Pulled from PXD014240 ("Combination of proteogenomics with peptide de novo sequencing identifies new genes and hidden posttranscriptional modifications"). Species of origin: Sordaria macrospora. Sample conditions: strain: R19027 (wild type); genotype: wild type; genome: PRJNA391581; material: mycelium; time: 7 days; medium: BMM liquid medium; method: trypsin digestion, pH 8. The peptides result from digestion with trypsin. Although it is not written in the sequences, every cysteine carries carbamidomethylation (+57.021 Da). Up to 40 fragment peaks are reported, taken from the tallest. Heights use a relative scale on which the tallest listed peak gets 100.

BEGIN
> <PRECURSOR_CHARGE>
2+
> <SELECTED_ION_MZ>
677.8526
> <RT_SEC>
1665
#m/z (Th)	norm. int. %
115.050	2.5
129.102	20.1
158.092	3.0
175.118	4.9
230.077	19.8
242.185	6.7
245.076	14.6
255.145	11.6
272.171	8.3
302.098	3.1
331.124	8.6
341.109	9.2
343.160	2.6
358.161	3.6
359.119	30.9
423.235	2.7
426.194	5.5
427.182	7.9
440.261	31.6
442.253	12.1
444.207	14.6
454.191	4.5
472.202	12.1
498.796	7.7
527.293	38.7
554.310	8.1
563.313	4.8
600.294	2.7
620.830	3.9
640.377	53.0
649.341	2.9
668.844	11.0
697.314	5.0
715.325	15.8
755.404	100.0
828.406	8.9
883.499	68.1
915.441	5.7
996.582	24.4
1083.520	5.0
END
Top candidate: GGDELKDLSPAPR
Certainty: very strong
Theoretical neutral mass: 1353.6888 Da | Mass error: +1.3 ppm | Bonds covered: 11 of 12 | From protein: Dynein light chain (SMACR_05752, A0A8S8ZJP2) | Location: 2-14 | Organism: Sordaria macrospora | Neutral mass: 1353.691 Da | Residues the ladder does not order: P10-A11
Ions assigned: {"175.118": "y(1)", "272.171": "y(2)", "440.261": "y(4)", "527.293": "y(5)", "640.377": "y(6)", "755.404": "y(7)", "883.499": "y(8)", "442.253": "y(8)++", "996.582": "y(9)", "498.796": "y(9)++", "563.313": "y(10)++", "620.830": "y(11)++", "649.341": "y(12)++", "115.050": "b(2)", "230.077": "b(3)", "359.119": "b(4)", "472.202": "b(5)", "600.294": "b(6)", "715.325": "b(7)", "828.406": "b(8)", "915.441": "b(9)", "158.092": "y(1)-NH3", "255.145": "y(2)-NH3", "423.235": "y(4)-NH3", "554.310": "y(10)-H2O++", "341.109": "b(4)-H2O", "454.191": "b(5)-H2O", "697.314": "b(7)-H2O", "331.124": "a(4)", "444.207": "a(5)", "668.844": "prec-H2O++", "242.185": "internal-LK", "245.076": "internal-DE", "302.098": "internal-GDE", "358.161": "internal-DEL"}